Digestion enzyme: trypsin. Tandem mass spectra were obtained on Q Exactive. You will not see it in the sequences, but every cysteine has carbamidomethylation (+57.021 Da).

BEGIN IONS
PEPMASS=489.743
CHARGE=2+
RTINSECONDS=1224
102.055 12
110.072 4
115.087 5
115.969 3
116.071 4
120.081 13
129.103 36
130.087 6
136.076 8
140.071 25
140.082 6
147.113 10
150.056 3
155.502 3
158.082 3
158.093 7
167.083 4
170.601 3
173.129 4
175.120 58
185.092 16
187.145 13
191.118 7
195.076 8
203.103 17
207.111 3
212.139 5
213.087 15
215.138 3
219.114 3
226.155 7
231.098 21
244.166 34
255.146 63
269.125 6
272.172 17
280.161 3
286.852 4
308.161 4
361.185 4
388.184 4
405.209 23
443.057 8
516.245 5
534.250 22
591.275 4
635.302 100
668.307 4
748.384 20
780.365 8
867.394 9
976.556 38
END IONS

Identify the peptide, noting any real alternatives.
ETITETER [very high, 99%]

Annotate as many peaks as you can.
- y5, 635.302
- y1, 175.120
- y3, 405.209
- y4, 534.250
- b2, 231.098
- y6, 748.384
- a2, 203.103
- b2-H2O, 213.087
- TI-CO internal, 187.145
- a1, 102.055
- y1-NH3, 158.093
- y4-H2O, 516.245
- y3-NH3, 388.184
- TI internal, 215.138

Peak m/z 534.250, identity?
m/z 534.250 is labelled y4, which refers to the last 4 residues (ETER), charge 1+.